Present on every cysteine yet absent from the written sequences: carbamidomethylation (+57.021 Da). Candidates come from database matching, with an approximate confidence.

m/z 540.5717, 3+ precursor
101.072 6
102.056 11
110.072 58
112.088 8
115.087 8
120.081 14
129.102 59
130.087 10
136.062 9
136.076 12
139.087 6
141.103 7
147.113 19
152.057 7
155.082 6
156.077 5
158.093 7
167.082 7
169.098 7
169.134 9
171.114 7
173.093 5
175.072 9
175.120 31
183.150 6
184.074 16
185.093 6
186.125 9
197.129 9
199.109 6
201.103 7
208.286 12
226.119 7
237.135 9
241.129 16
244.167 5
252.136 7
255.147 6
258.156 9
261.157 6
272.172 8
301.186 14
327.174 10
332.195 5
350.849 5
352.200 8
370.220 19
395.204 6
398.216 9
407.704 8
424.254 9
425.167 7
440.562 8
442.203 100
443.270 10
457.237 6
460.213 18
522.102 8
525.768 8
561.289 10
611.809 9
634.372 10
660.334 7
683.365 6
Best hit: DSPTAHVMPGS(ph)RER
Match confidence: secure
Modifications: phosphorylation on S11 | Elemental formula: C62H103N22O25PS | Calculated monoisotopic mass: 1618.6923 Da | Precursor error: +0.6 ppm | Share of listed intensity explained: 23% | Cleavages seen: 1 of 13 | Neutral mass: 1618.693 Da | Residues the ladder does not order: D1-E13
Fragment assignments: {"102.056": "imm E", "110.072": "imm H", "112.088": "imm R-17", "158.093": "y1-17", "175.072": "a2", "175.120": "y1", "407.704": "y7-98^2+", "457.237": "y8-98^2+", "525.768": "y9-98^2+", "561.289": "y10-98^2+", "611.809": "y11-98^2+", "660.334": "y12-98^2+", "683.365": "y6-98"}

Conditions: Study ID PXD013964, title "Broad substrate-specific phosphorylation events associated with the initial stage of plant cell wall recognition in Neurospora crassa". Sample: Neurospora crassa. Sample conditions: strain: FGSC 2489; genotype: wild type; medium: Vogel's salts, pre-grown on 2% sucrose; treatment: D-galacturonic acid + L-rhamnose; dose: 1 mM each; time: 2 minute; extract: IMAC phosphopeptide enrichment. Which instrument? Q Exactive.